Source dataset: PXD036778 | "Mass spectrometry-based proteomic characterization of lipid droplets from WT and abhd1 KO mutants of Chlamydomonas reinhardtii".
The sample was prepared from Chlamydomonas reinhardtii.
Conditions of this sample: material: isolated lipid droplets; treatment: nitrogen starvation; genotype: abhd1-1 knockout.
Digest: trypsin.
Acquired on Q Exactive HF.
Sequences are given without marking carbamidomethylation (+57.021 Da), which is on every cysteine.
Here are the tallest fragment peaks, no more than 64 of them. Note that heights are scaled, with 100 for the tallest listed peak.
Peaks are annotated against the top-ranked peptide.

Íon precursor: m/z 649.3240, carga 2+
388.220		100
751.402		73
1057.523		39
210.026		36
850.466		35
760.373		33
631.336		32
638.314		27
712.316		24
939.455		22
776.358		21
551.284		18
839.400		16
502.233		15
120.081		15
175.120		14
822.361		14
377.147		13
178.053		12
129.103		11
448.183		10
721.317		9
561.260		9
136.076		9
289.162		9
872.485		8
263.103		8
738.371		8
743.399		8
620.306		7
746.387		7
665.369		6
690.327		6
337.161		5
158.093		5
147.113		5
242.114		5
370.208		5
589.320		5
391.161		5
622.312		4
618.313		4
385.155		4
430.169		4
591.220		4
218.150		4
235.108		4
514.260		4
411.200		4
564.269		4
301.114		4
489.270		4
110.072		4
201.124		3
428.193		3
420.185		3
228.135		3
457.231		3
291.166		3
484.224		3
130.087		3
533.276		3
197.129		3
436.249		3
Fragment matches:
- y1, 147.11
- y3, 291.17
- y4, 388.22
- y5, 551.28
- y6, 638.31
- y7, 751.40
- y8, 850.47
- b2, 263.10
- b3, 377.15
- b4, 448.18
- y1-H2O, 129.10
- y1-NH3, 130.09
- y4-H2O, 370.21
- y5-H2O, 533.28
- y6-H2O, 620.31
- b4-H2O, 430.17
- a2, 235.11
- a4, 420.19
- internal LS, 201.12
- internal PGS, 242.11
- internal DNA, 301.11
- imm. F, 120.08
- imm. Y, 136.08
Suggested sequence: FDNAVLSYPGSK 0.99
PTMs: none
Elemental formula: C59H88N14O19
Theoretical neutral mass: 1296.6350 Da
Precursor error: -1.2 ppm
Backbone bonds with an ion: 9 of 11
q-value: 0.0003
Organism: Chlamydomonas reinhardtii
Residues the ladder does not order: F1-D2, G10-S11